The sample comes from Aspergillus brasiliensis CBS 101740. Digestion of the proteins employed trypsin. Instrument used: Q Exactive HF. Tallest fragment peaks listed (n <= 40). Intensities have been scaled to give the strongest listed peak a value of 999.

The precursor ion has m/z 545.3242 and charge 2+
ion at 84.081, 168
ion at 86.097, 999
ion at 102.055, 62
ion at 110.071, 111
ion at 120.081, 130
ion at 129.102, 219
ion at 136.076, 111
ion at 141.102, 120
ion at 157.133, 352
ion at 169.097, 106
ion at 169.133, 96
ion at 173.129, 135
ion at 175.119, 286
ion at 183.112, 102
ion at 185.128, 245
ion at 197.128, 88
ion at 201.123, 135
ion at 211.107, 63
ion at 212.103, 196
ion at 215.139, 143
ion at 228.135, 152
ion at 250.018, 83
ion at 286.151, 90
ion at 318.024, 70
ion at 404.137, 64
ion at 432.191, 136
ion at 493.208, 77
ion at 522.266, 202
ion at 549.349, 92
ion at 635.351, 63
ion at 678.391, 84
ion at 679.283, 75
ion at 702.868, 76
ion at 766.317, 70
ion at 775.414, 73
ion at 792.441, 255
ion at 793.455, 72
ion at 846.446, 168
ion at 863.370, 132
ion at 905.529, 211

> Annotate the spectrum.
175.119 (y1) | 549.349 (y4) | 678.391 (y5) | 792.441 (y6) | 905.529 (y7) | 185.128 (b2) | 775.414 (y6-NH3) | 157.133 (a2) | 228.135 (internal LN) | 84.081 (imm K-NH3) | 86.097 (imm L/I) | 102.055 (imm E) | 120.081 (imm F)

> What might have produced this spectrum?
ALLNEFVKR (very high, 99%)